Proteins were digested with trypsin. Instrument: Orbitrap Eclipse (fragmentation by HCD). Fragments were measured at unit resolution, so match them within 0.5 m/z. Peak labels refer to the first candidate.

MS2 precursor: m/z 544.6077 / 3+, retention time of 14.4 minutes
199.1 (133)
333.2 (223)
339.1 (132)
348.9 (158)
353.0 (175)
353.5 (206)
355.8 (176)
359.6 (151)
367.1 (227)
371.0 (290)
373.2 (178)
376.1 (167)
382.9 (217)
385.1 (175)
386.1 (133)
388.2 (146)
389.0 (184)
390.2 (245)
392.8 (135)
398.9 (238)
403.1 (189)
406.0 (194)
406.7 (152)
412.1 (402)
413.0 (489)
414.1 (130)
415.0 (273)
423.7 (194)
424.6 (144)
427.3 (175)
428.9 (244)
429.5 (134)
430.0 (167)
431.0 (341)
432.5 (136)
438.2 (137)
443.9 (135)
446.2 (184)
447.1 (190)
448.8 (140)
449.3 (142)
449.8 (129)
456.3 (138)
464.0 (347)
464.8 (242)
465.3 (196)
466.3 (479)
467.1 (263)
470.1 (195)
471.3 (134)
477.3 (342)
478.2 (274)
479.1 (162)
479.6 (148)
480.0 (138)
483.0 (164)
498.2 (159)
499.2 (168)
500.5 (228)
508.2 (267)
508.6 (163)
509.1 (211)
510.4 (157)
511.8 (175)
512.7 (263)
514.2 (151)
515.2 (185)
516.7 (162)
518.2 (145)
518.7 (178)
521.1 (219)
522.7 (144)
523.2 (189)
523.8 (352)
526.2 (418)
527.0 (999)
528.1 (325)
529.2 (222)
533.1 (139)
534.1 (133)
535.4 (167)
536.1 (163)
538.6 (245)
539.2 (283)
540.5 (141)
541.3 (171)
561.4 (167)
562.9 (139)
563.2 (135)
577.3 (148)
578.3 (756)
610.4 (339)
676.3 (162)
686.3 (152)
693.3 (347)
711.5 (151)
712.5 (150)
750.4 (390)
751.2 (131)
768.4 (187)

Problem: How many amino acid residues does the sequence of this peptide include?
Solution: A total of 16 residues.

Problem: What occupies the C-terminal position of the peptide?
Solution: R (arginine).

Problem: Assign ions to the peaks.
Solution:
390.2 → y3
449.3 → b4-NH3
466.3 → b4
477.3 → y4
511.8 → y10 2+
540.5 → y11 2+
578.3 → y5
610.4 → b6
693.3 → y6
711.5 → b7
750.4 → y7
751.2 → y7 13C
768.4 → b8

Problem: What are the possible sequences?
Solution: RPVLSGTGNGDTSQSR
Chance of being right: 99%
Also possible: n/a